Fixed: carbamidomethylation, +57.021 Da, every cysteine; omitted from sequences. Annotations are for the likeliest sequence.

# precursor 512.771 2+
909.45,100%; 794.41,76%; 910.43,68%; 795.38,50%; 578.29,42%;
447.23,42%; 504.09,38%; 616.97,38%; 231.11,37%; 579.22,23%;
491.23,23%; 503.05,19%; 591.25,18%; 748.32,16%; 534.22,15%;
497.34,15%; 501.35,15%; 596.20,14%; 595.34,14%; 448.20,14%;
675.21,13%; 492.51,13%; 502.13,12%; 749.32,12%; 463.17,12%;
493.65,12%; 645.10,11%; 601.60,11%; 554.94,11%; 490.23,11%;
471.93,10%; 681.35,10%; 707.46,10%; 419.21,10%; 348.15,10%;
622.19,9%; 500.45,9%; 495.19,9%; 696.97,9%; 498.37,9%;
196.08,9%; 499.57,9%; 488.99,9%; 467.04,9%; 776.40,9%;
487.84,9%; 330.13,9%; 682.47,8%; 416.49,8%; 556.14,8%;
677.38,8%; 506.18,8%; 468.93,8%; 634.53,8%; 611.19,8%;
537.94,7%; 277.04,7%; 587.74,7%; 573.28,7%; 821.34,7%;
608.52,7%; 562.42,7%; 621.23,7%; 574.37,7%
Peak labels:
mz,ion
231.11,y2
491.23,y4
578.29,y5
677.38,y6
748.32,y7
277.04,b2
348.15,b3
447.23,b4
534.22,b5
681.35,b6
794.41,b7
909.45,b8
330.13,b3-H2O
776.40,b7-H2O
419.21,a4
506.18,a5
504.09,p-H2O^2
448.20,b4 13C
795.38,b7 13C
910.43,b8 13C
Best hit: YIAVSFIDP
Reliability: almost certain
Formula: C50H73N9O14; Cleavages seen: 7 of 8; From protein: Procollagen-lysine,2-oxoglutarate 5-dioxygenase 2 (Plod2, Q9R0B9); Precursor neutral mass: 1023.527 Da; Order taken from the database: Y1-I2

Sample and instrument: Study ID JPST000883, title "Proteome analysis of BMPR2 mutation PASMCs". The sample analysed here came from Mus musculus. The sample: material: pulmonary artery smooth muscle cells; treatment: hypoxia. Protein digestion was performed with trypsin. The spectra were recorded on Orbitrap Fusion ETD. Fragment masses are of low resolution, good to about 0.5 m/z.